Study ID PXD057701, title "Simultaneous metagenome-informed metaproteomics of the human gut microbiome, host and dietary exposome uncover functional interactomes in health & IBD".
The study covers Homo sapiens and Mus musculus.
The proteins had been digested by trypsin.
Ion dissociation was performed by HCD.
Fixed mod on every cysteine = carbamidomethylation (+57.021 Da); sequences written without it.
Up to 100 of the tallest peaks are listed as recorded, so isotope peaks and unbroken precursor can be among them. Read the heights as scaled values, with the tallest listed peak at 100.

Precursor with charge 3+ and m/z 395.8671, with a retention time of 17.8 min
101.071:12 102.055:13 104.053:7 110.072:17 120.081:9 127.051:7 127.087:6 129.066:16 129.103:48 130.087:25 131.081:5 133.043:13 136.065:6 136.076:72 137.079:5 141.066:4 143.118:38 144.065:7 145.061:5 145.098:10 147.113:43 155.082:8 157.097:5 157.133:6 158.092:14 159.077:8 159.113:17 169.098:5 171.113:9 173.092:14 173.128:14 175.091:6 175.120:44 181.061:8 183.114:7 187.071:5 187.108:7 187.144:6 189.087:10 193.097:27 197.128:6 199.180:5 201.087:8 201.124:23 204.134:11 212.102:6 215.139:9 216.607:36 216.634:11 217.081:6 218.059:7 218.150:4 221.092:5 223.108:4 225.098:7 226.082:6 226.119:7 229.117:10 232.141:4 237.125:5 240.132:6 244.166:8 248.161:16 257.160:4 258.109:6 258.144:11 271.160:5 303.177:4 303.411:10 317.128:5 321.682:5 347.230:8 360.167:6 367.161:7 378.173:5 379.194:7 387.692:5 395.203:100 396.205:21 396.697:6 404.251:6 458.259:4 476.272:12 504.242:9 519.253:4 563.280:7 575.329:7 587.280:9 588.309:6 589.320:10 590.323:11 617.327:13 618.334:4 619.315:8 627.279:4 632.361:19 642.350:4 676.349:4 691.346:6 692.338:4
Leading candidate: QNSVDTHSIGK
P(correct): 99%
Modified residues: none
Theoretical neutral mass: 1184.5786 Da
Precursor mass error: +0.8 ppm
Matched intensity: 19%
Bonds covered: 7 of 10
From protein: Protein-glutamine gamma-glutamyltransferase E (Tgm3, Q08189)
Location: 411-421
Protein's organism: Mus musculus
Observed mass: 1184.579 Da
Marked peaks: {"101.071": "a1", "110.072": "immonium H", "129.103": "y1-H2O", "130.087": "y1-NH3", "147.113": "y1", "159.113": "y3 2+", "187.108": "y2-NH3", "204.134": "y2", "225.098": "b2-H2O", "226.082": "b2-NH3", "271.160": "y5 2+", "321.682": "y6 2+", "379.194": "y7 2+", "404.251": "y4", "627.279": "b6-H2O", "642.350": "y6"}